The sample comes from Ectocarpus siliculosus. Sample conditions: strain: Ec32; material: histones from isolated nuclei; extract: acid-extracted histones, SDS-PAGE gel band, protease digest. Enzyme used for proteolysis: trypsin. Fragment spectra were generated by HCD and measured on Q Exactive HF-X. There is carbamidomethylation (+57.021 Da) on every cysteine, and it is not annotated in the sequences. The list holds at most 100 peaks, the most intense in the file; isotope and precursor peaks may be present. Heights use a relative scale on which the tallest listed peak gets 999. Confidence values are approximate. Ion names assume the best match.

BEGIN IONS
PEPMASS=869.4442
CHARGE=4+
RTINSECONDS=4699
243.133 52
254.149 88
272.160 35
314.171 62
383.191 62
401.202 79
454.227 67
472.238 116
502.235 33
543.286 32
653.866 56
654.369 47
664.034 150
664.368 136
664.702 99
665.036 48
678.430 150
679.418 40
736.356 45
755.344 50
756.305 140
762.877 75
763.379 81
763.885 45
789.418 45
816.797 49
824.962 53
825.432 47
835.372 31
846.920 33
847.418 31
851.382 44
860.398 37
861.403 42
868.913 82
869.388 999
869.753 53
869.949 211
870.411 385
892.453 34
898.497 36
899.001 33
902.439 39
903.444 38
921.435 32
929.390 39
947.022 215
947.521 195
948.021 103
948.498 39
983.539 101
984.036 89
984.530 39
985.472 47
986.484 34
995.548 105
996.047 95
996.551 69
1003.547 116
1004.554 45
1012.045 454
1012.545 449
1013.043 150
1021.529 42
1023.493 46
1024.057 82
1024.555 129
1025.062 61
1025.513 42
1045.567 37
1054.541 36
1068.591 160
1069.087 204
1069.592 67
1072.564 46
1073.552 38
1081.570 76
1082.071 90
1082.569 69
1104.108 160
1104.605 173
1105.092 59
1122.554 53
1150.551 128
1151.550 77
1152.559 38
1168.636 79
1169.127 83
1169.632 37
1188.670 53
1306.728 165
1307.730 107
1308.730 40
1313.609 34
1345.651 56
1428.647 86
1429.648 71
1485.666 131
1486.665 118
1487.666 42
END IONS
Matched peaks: 1306.728 y12, 653.866 y12++, 824.962 y16++, 898.497 y17++ +F, 947.022 y18++ +P, 995.548 y19++ +P, 664.034 y19+++, 1024.057 y20++ +G, 1081.570 y21++ +D, 543.286 b5, 902.439 b8 +PDF, 1150.551 b10 +TF, 1313.609 b11 +Y, 1428.647 b12 +D, 1485.666 b13 +G, 1072.564 y21-H2O++, 985.472 b9-H2O, 1122.554 a10, 254.149 int(TGL-H2O), 272.160 int(TGL), 654.369 y12++ M+1, 664.368 y19+++ M+1, 664.702 y19+++ M+2, 665.036 y19+++ M+3, 899.001 y17++ M+1, 903.444 b8 M+1, 947.521 y18++ M+1, 948.021 y18++ M+2, 986.484 b9-H2O M+1, 996.047 y19++ M+1, 996.551 y19++ M+2, 1024.555 y20++ M+1, 1025.062 y20++ M+2, 1082.071 y21++ M+1, 1082.569 y21++ M+2, 1151.550 b10 M+1, 1152.559 b10 M+2, 1307.730 y12 M+1, 1308.730 y12 M+2, 1429.648 b12 M+1, 1486.665 b13 M+1, 1487.666 b13 M+2
Ranking:
1. LSEGRPDFTFYDGPPFATGLPHYGHILAGTIK: 90%
Mods: none
Cleavages seen: 10 of 31
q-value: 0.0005
Taxon: Ectocarpus siliculosus
Measured neutral mass: 3473.748 Da
Order not fixed by the main ion series: L1-R5, P6-F8, T9-F10, A17-L20, P21-K32